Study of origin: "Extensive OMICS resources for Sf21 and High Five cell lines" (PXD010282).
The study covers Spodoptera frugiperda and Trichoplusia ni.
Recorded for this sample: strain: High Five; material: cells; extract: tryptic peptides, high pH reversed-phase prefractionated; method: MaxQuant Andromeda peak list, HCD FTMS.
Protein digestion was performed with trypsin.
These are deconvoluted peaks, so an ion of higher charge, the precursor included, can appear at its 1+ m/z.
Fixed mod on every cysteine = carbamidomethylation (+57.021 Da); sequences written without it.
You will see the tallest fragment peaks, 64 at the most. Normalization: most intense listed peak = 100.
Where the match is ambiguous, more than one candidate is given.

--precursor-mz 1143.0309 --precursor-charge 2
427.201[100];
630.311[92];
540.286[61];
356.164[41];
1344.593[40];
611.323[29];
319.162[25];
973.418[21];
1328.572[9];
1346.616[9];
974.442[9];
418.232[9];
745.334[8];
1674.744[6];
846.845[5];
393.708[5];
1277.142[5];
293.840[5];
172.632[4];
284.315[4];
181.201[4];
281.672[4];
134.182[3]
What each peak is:
| m/z | ion |
|---|---|
| 319.162 | y3 |
| 356.164 | b3 |
| 418.232 | y4 |
| 427.201 | b4 |
| 540.286 | b5 |
| 611.323 | b6 |
| 630.311 | y6 |
| 745.334 | y7 |
| 973.418 | y9 |
| 1344.593 | y13 |
| 1674.744 | y16 |
First choice: [Gln->pyro-Glu]-QMIALACAVGNTVNNDPDVGDK - 0.90
Mods: cyclisation to pyroglutamate on the N-terminus | Precursor error: +0.4 ppm | Backbone bonds with an ion: 10 of 21 | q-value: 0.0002 | Neutral mass: 2284.047 Da | Stretches of unproven order: Q1-I3, C7-V9, G10-V13, P17-D18, G20-K22